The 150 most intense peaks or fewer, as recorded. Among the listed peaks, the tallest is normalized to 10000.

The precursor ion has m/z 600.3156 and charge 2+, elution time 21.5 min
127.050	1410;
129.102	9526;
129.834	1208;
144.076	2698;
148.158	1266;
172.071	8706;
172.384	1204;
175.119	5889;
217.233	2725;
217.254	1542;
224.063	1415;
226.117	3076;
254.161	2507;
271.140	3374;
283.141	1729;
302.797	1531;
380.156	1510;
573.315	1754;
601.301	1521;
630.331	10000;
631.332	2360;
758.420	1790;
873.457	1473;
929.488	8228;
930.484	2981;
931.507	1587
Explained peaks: 175.12 (y(1) +R); 573.32 (y(5)); 630.33 (y(6) +G); 758.42 (y(7) +K); 929.49 (y(9) +GN); 172.07 (b(2) +NG); 271.14 (b(3) +V); 144.08 (a(2)); 631.33 (y(6) 13C); 930.48 (y(9) 13C)
Match: NGVGNKGNANVR
ID confidence: confident
Error: -0.0 ppm; Bond coverage: 6 of 11; Neutral mass: 1198.617 Da; Peptide ends: one end was not made by the enzyme; Order taken from the database: N1-G2, G4-N5, N8-V11

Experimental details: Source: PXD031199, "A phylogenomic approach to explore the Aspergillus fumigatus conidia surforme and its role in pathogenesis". Sample details: material: conidial surface peptides (trypsin shaving); medium: potato dextrose agar. Cleavage enzyme: trypsin. Mass spectrometer used: Q Exactive HF.